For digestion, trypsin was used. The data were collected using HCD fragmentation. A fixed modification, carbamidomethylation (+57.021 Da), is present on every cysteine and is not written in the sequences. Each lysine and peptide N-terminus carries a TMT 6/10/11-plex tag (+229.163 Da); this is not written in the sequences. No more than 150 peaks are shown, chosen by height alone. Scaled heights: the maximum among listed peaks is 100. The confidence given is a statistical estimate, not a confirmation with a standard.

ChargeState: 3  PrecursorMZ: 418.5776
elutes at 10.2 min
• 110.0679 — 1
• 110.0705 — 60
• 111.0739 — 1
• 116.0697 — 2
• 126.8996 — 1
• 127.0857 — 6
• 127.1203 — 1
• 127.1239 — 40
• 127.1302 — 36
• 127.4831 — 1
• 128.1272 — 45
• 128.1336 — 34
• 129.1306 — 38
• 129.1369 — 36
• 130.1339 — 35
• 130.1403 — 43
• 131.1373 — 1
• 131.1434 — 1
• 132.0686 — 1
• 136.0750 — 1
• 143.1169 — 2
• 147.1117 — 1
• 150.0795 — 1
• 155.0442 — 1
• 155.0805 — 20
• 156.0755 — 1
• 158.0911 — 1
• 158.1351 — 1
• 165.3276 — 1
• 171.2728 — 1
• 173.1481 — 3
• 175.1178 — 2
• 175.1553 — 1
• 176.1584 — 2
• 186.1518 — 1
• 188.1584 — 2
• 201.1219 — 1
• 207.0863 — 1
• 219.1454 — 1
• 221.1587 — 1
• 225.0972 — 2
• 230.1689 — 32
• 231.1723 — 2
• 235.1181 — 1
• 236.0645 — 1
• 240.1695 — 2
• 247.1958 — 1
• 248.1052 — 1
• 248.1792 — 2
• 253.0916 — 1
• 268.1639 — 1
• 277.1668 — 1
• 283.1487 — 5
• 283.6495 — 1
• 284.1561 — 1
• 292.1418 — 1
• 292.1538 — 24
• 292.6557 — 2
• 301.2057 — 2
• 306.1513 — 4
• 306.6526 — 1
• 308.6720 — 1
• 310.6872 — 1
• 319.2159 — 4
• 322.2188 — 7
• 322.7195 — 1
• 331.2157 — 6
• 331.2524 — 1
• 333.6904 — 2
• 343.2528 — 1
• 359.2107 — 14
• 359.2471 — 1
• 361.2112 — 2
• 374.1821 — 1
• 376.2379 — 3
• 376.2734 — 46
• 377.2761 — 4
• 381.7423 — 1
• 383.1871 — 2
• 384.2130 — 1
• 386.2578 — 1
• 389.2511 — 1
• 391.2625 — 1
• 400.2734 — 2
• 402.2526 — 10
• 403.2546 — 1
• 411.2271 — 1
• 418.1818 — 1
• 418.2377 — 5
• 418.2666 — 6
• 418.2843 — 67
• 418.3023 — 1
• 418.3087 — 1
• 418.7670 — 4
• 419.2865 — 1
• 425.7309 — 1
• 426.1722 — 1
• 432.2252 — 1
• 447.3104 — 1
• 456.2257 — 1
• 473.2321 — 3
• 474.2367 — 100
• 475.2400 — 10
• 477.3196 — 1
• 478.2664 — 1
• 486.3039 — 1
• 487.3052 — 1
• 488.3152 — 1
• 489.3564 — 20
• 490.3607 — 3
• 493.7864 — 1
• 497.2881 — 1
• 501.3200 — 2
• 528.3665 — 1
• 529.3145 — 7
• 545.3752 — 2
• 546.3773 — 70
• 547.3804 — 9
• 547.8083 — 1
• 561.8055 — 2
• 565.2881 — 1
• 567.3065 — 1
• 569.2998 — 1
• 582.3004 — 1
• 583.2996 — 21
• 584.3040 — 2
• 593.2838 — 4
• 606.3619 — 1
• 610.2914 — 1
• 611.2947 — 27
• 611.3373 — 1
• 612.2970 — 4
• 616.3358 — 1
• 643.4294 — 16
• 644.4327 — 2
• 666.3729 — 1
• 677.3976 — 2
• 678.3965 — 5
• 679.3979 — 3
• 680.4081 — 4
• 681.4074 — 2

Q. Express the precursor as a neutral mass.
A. 1252.711 Da; that is (m/z − 1.00728) times 3.

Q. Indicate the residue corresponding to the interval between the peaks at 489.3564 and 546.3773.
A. With a residue mass of 57.0215, glycine (G) matches the gap of 57.0209.

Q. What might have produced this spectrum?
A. EDHPGIK [0.99]

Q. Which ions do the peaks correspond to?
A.
110.07,Imm-H
111.07,Imm-H M+1
127.09,internal PG-CO
127.12,reporter
127.12,reporter
127.13,reporter
128.13,reporter
128.13,reporter
129.13,reporter
129.14,reporter
130.13,reporter
130.14,reporter
131.14,reporter
131.14,reporter
155.08,internal PG
225.10,internal DH-CO
230.17,tag ion
231.17,tag ion M+1
235.12,internal HP
253.09,internal DH
268.16,internal PGI
306.15,b3++
306.65,b3++ M+1
322.22,y4++
322.72,y4++ M+1
331.22,a1
359.21,b1
359.25,y1-NH3
374.18,b5-H2O++
376.27,y1
377.28,y1 M+1
383.19,b5++
456.23,b2-H2O
474.24,b2
475.24,b2 M+1
489.36,y2
490.36,y2 M+1
528.37,y3-H2O
546.38,y3
547.38,y3 M+1
583.30,a3
584.30,a3 M+1
593.28,b3-H2O
611.29,b3
612.30,b3 M+1
643.43,y4
644.43,y4 M+1

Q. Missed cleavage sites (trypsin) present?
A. Missed sites: 0.

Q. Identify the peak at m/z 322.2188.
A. The ion y4++ accounts for m/z 322.2188: the last 4 residues (PGIK), charge 2+.